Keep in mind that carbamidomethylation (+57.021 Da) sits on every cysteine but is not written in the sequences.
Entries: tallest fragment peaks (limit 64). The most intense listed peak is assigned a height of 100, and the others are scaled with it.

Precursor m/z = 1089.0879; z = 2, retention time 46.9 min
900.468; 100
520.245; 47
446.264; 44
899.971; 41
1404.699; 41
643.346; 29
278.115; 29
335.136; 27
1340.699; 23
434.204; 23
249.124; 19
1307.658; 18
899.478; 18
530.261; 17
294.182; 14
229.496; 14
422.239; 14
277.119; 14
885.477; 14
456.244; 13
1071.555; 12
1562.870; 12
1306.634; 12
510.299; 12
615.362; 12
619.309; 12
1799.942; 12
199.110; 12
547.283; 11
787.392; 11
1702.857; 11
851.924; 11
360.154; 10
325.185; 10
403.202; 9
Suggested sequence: NYGVILLPEGLIEFVPEM[Oxidation]K [90%]
Mods: oxidation on M18
Precursor error: +5.6 ppm
Explained intensity: 39%
Bond coverage: 8 of 18
Explained peaks: 277.12 is y2-NH3, 278.12 is b2, 335.14 is b3, 434.20 is b4, 456.24 is y4-CH4SO, 520.25 is y4, 530.26 is b5-NH3, 547.28 is b5, 619.31 is y5, 643.35 is b6-NH3, 1307.66 is y11, 1404.70 is y12

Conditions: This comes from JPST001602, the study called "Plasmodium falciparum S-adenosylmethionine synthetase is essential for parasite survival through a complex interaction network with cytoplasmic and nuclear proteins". Sample conditions: organism: Plasmodium falciparum; strain: NF54; extract: streptavidin pull-down of biotinylated proteins; method: nanoLC-MS/MS Orbitrap Exploris 480 DDA positive mode. Protease used: trypsin. Peptide fragmentation: HCD.